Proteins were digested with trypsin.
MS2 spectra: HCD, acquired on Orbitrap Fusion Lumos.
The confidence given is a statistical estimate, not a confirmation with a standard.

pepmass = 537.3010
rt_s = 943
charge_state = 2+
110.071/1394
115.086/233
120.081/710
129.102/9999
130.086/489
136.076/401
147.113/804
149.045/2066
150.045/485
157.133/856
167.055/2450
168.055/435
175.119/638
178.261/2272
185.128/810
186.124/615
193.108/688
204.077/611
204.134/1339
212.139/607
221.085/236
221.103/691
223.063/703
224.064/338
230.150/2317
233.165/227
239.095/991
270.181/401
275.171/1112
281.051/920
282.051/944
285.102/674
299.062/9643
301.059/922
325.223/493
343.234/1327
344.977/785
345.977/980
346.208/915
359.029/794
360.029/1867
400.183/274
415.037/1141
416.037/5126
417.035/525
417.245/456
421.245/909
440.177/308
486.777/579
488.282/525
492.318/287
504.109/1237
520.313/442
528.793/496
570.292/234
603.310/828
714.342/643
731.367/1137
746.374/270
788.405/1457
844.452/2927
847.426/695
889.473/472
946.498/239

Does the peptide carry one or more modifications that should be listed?
No modifications to list.

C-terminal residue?
K, lysine.

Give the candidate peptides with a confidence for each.
TKLQDAAAAGK - 0.99

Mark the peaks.
147.113: y1, 204.134: y2, 275.171: y3, 346.208: y4, 417.245: y5, 488.282: y6, 603.310: y7, 731.367: y8, 844.452: y9, 486.777: y10^2+, 230.150: b2, 343.234: b3, 129.102: y1-H2O, 130.086: y1-NH3, 186.124: y2-H2O, 714.342: y8-NH3, 212.139: b2-H2O, 325.223: b3-H2O, 528.793: parent-NH3^2+

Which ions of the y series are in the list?
y1, y2, y3, y4, y5, y6, y7, y8, y9 and y10.

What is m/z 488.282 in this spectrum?
The peak at m/z 488.282 comes from y6, that is, the last 6 residues (AAAAGK), charge 1+.

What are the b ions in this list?
b2 and b3.

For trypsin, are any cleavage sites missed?
1 missed, following K2.